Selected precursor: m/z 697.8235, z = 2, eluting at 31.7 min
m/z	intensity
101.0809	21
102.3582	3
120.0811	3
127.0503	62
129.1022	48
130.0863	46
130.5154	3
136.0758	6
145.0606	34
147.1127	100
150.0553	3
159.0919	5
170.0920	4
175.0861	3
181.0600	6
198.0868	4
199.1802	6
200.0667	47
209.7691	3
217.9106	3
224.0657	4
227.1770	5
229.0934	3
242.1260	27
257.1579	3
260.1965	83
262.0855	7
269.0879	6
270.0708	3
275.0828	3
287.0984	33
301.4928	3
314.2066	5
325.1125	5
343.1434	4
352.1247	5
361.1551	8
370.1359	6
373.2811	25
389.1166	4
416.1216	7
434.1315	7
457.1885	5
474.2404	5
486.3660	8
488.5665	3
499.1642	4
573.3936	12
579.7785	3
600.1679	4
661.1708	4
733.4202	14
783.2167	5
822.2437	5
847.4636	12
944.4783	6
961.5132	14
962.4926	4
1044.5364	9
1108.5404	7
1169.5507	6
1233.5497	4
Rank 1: [+57.0215]-DNM[+15.9949]NNC[+57.0215]SLILK 40%; D[+57.0215]NM[+15.9949]NNC[+57.0215]SLILK 25%
The peaks do not settle the modification site.
Measured neutral mass: 1393.632 Da
Peak labels (best match):
mz,ion
129.10,y1-H2O
130.09,y1-NH3
145.06,a1
147.11,y1
229.09,int. NN
260.20,y2
262.09,int. NM[+15.9949]
269.09,b2-H2O
270.07,b2-NH3
287.10,b2
314.21,int. SLI
343.14,int. C[+57.0215]SL-H2O
361.16,int. C[+57.0215]SL
370.14,b3-CH4SO
373.28,y3
416.12,b3-H2O
434.13,b3
486.37,y4
573.39,y5
733.42,y6
822.24,b6
847.46,y7
944.48,y8-NH3
961.51,y8
1108.54,y9

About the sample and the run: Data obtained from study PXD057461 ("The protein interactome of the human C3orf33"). This one is from Homo sapiens. Recorded for this sample: strain: U2OS; material: cells; genotype: stable expression of 3xFlag-tagged C3orf33; treatment: anti-Flag affinity purification; medium: DMEM high glucose with 10% FBS; extract: anti-Flag bead eluate (3xFlag peptide competition). Enzyme used for proteolysis: trypsin. Instrument = Q Exactive.